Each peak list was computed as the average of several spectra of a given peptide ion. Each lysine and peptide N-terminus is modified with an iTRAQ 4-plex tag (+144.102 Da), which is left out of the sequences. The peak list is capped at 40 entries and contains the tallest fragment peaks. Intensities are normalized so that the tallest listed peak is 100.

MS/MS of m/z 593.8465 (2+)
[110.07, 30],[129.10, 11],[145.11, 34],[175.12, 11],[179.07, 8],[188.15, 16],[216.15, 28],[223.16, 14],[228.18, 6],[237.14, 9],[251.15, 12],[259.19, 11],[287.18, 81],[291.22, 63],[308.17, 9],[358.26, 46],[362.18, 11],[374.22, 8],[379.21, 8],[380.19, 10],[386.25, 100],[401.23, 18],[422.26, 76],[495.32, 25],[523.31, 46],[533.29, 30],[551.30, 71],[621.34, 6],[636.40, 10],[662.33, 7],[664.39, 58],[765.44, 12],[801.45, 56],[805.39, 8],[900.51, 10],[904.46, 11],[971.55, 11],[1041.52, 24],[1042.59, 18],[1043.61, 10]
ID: AAVHIEMK - near certain, 99%
Mods: only the fixed ones
Elemental formula: C47[13C]6H91N13[15N]2O13S
Calculated monoisotopic mass: 1185.6783 Da
Matched intensity: 87%
Order not fixed by the main ion series: none
Fragment matches:
- imm(H), 110.07
- cleaved tag, 145.11
- a1, 188.15
- b1, 216.15
- HI-CO internal, 223.16
- VH internal, 237.14
- HI internal, 251.15
- a2, 259.19
- b2, 287.18
- y1, 291.22
- AVH internal, 308.17
- a3, 358.26
- HIE-H2O internal, 362.18
- b6-H2O++, 374.22
- HIE internal, 380.19
- b3, 386.25
- y5++, 401.23
- y2, 422.26
- a4, 495.32
- b4, 523.31
- y3-H2O, 533.29
- y3, 551.30
- b5, 636.40
- y4, 664.39
- b6, 765.44
- y5, 801.45
- y6, 900.51
- y7, 971.55

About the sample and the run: Organism(s): Plasmodium falciparum. Dissociation method: HCD.